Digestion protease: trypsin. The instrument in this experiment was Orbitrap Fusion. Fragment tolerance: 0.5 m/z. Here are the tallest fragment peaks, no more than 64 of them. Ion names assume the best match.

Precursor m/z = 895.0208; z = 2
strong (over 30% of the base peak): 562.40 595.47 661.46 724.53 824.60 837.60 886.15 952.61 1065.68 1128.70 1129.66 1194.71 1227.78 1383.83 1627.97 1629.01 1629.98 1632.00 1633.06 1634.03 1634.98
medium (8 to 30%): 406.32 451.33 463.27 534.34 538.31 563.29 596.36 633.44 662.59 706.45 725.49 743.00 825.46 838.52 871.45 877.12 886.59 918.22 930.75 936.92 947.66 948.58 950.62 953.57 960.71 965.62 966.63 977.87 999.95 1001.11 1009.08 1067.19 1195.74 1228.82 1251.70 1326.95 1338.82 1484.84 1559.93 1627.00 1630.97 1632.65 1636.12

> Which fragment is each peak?
406.32  b1
451.33  y1
463.27  b2
534.34  a3
538.31  y2
562.40  b3
563.29  b3 isotope
595.47  y3
596.36  y3 isotope
633.44  a4
661.46  b4
662.59  b4 isotope
706.45  y4-H2O
724.53  y4
725.49  y4 isotope
824.60  b5
825.46  b5 isotope
837.60  y5
838.52  y5 isotope
886.15  parent-H2O++
947.66  y6-H2O
952.61  b6
953.57  b6 isotope
965.62  y6
966.63  y6 isotope
1065.68  b7
1128.70  y7
1129.66  y7 isotope
1194.71  b8
1195.74  b8 isotope
1227.78  y8
1228.82  y8 isotope
1251.70  b9
1326.95  y9
1338.82  b10
1383.83  y10

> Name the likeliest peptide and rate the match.
[+304.2071]-TGVVYQIEGSK[+304.2071], 0.99

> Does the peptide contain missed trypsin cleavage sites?
It has none.

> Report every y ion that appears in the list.
y1, y2, y3, y4, y5, y6, y7, y8, y9 and y10.

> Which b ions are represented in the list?
b1, b2, b3, b4, b5, b6, b7, b8, b9 and b10.

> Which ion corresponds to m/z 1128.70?
The peak at m/z 1128.70 belongs to y7, i.e. the last 7 residues (YQIEGSK), charge 1+.